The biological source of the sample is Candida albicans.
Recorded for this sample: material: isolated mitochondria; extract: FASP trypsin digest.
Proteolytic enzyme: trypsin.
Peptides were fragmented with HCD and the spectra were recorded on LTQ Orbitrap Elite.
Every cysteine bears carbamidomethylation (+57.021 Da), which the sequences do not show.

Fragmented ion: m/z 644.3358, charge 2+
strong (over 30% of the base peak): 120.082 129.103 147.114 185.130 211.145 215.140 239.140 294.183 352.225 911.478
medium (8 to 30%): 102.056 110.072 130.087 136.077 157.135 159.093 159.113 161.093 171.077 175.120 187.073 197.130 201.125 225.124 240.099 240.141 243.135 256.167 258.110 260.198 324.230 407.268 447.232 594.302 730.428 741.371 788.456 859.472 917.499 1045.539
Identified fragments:
y1 +K: 147.114
y2 +L: 260.198
y6: 730.428
y7 +E: 859.472
y9 +GE: 1045.539
b2 +EL: 243.135
y1-H2O: 129.103
y1-NH3: 130.087
b2-H2O: 225.124
a1: 102.056
a2: 215.140
W immonium: 159.093
Interpretation: ELGEEGLNWLK, 0.99
Elemental formula: C58H90N14O19 | Monoisotopic mass: 1286.6507 Da | Error: +5.0 ppm | Matched intensity: 25% | Cleavages seen: 5 of 10 | Species: Candida albicans | Residues the ladder does not order: E1-L2, G3-E4, G6-W9
Probable second peptide in the scan: TSSVGLFFGAGSR (2+, m/z 643.34): y1 175.120, y5 447.232, y6 594.302, y7 741.371, y9 911.478